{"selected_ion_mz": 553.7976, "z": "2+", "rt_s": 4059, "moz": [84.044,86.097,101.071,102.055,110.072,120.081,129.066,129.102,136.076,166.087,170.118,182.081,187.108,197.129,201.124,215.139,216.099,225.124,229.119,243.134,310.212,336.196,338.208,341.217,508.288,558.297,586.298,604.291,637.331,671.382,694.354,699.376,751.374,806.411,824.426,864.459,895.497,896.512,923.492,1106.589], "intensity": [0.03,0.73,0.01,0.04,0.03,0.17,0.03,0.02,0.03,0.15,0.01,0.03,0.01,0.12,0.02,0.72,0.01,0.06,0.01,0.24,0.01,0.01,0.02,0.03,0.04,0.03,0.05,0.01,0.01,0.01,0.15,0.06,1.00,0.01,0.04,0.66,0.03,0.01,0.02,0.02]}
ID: EIIGGERSVF (firm, 99%)
Molecular formula: C49H79N13O16
Theoretical neutral mass: 1105.5768 Da
Precursor mass error: +3.5 ppm
Share of listed intensity explained: 88%
Bonds covered: 6 of 9
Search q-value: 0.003
Source protein: Nucleolar pre-ribosomal-associated protein 1 (URB1, O60287)
Residues: 629-638
Protein's organism: Homo sapiens
Neutral mass: 1105.581 Da
Residues whose order the peaks leave open: E1-I2, R7-V9
Fragment annotation: 166.087 y1 +F; 508.288 y4 +RSV; 637.331 y5 +E; 694.354 y6 +G; 751.374 y7 +G; 864.459 y8 +I; 243.134 b2 +EI; 225.124 b2-H2O; 338.208 b3-H2O; 824.426 b8-H2O; 923.492 b9-H2O; 102.055 a1; 215.139 a2; 1106.589 p; 187.108 int SV; 341.217 int IIGG; 84.044 Imm-E-H2O; 86.097 Imm-L/I; 120.081 Imm-F

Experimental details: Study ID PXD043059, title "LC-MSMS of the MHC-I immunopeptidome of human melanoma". Biological source: Homo sapiens. Sample conditions: extract: MHC class I immunoprecipitated peptides. Protease treatment was omitted before the peptides were measured. The instrument in this experiment was orbitrap.